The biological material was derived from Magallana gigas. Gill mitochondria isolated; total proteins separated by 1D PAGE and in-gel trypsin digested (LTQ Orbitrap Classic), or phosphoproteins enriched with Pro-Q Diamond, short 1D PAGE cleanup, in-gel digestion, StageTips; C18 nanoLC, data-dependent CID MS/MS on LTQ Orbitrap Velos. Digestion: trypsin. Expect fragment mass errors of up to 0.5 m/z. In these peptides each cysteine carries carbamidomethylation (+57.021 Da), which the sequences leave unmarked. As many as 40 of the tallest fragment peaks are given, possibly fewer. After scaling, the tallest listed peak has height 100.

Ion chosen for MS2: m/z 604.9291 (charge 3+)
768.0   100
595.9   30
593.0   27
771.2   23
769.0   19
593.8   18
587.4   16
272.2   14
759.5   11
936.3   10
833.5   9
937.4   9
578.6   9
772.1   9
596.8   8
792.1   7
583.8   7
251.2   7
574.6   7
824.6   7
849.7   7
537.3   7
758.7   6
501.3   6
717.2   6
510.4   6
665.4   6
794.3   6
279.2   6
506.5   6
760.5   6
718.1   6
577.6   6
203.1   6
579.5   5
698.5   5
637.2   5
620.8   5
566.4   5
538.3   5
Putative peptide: FMTEMHELEQNTM[Oxidation]R
Match confidence: 0.99
Modifications: oxidation on M13
Molecular formula: C74H117N21O26S3
Monoisotopic mass: 1811.7641 Da
Precursor error: +0.8 ppm
Bonds covered: 6 of 13
Protein: Sema domain-containing protein (A0A8W8LTF4)
Measured neutral mass: 1811.765 Da
Residues the ladder does not order: T3-M5, H6-L8, N11-R14
Assigned peaks: {"251.2": "a2", "279.2": "b2", "537.3": "y4", "578.6": "y9-18(2+) or y9-17(2+)", "587.4": "y9(2+)", "665.4": "y5", "768.0": "y12(2+)", "794.3": "y6", "833.5": "y13(2+)"}